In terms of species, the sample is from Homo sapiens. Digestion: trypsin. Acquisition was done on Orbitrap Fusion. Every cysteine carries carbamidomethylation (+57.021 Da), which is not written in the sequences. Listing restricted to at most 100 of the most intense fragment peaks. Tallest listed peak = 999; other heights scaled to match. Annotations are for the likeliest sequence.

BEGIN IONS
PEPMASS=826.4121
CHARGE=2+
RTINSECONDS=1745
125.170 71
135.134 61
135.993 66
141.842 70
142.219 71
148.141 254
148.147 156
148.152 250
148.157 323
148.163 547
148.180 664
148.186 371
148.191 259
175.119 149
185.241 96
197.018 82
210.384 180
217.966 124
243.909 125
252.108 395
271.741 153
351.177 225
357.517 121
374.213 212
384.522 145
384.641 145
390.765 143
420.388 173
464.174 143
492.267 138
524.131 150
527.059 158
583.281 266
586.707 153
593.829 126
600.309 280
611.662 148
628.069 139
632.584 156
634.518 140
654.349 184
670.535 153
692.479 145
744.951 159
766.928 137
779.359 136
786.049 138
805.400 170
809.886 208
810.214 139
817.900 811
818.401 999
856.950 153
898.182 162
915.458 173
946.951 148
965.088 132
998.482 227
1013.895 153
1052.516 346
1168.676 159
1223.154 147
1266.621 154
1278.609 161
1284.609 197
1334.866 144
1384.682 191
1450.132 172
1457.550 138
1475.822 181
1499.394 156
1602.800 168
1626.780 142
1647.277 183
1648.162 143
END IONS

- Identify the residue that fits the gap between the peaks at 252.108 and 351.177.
  They sit 99.069 apart, and that matches valine (V) (residue mass 99.068).

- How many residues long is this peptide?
  It has 13 residues.

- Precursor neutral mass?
  1650.810 Da, i.e. (m/z − 1.00728) × 2.

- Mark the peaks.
  y1 at 175.119; y3 at 374.213; y5 at 600.309; y8 at 998.482; b2 at 252.108; b3 at 351.177; b5 at 654.349; b7 at 915.458; b8 at 1052.516; b10 at 1278.609; y5-NH3 at 583.281; precursor-NH3++ at 817.900; precursor-NH3++ M+1 at 818.401

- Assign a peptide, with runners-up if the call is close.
  NHVFRFNHPEQAR 99%

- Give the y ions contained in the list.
  y1, y3, y5 and y8.